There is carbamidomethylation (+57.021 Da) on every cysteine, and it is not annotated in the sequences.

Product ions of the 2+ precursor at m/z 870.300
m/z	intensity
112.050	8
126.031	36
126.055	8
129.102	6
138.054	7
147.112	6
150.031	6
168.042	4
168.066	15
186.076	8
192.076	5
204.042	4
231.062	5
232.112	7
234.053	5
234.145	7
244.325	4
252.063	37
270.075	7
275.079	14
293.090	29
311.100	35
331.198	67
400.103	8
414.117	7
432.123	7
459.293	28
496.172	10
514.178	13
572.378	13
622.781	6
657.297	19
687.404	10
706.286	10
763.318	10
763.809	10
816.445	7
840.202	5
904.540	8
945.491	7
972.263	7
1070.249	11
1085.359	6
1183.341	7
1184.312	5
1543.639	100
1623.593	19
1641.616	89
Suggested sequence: DDS[Phospho]DS[Phospho]DEEDIKPSK
Assignment confidence: 99%
Formula: C62H100N16O38P2 | Calculated mass: 1738.5860 Da | Matched intensity: 25% | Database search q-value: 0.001 | Precursor neutral mass: 1738.585 Da | Residues whose order the peaks leave open: S3-D6
Matched peaks:
112.050	8	n/a
126.031	36	n/a
126.055	8	n/a
129.102	6	y1-H2O+
138.054	7	n/a
147.112	6	y1+
150.031	6	n/a
168.042	4	n/a
168.066	15	n/a
186.076	8	n/a
192.076	5	n/a
204.042	4	n/a
231.062	5	b2+
232.112	7	n/a
234.053	5	n/a
234.145	7	y2+
244.325	4	n/a
252.063	37	n/a
270.075	7	n/a
275.079	14	n/a
293.090	29	n/a
311.100	35	n/a
331.198	67	y3+
400.103	8	n/a
414.117	7	n/a
432.123	7	n/a
459.293	28	y4+
496.172	10	n/a
514.178	13	n/a
572.378	13	y5+
622.781	6	y11-H3PO4++
657.297	19	n/a
687.404	10	y6+
706.286	10	y12-H3PO4++
763.318	10	n/a
763.809	10	n/a
816.445	7	y7+
840.202	5	n/a
904.540	8	n/a
945.491	7	y8+
972.263	7	n/a
1070.249	11	b9-H3PO4+
1085.359	6	n/a
1183.341	7	b10-H3PO4+
1184.312	5	n/a
1543.639	100	n/a
1623.593	19	n/a
1641.616	89	n/a

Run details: The sample originates from Exaiptasia diaphana. Recorded for this sample: material: whole anemones; extract: TiO2 phosphopeptide enrichment after high pH fractionation. Digest: trypsin. Multiply charged fragments may be listed at their singly charged m/z, since the data were charge-deconvoluted.